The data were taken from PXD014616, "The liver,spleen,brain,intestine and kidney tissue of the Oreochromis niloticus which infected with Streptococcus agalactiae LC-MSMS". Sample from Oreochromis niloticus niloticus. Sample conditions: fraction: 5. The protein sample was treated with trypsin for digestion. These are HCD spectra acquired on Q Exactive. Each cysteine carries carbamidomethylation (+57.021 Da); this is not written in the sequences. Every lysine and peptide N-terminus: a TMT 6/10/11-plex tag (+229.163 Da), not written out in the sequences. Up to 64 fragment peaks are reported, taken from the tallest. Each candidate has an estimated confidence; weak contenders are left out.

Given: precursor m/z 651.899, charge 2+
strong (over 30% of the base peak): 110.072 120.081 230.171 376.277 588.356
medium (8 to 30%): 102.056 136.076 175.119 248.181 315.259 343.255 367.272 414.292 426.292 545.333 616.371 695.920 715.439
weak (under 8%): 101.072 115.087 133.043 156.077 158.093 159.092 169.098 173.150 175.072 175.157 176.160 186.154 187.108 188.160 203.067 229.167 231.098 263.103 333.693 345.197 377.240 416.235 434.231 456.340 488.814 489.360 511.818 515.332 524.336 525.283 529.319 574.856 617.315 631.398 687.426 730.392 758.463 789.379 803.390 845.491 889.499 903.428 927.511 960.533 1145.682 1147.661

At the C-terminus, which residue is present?
That is lysine (K).

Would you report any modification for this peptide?
No, none.

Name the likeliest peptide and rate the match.
#1 LAMAVPDK, probability 0.99

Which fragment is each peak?
230.171: cleaved tag | 315.259: a1 | 343.255: b1 | 376.277: y1 | 414.292: b2 | 545.333: b3 | 588.356: y3 | 616.371: b4 | 687.426: y4 | 715.439: b5 | 758.463: y5 | 889.499: y6 | 927.511: b7 | 960.533: y7